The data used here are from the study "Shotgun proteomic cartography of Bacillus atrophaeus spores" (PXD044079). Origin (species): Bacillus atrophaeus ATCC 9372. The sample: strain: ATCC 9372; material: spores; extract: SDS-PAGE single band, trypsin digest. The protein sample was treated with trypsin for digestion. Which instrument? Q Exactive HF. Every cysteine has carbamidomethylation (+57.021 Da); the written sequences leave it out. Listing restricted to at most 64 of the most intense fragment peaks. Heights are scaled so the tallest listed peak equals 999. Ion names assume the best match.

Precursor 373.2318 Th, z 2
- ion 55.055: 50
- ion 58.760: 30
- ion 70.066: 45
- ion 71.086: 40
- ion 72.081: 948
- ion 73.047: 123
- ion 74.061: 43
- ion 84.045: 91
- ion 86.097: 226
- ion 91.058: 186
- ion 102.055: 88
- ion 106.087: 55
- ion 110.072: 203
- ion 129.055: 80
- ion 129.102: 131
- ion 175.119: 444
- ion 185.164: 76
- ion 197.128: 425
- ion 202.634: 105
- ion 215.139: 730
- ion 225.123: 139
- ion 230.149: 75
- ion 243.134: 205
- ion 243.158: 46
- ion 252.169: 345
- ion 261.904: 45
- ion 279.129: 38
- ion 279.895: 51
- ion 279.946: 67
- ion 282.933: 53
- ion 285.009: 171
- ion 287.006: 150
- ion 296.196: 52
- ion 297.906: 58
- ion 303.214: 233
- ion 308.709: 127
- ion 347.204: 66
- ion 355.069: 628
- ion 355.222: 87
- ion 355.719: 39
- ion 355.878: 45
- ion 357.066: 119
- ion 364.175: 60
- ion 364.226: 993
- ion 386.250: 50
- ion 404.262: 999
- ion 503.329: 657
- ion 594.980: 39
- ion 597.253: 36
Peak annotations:
mz,ion
175.12,y1
215.14,b2
197.13,b2-H2O
74.06,a1
364.23,p-H2O^2+
72.08,immonium V
86.10,immonium L/I
Proposed sequence: TILVGSR [75%] / none of these [25%]
Neutral mass: 744.449 Da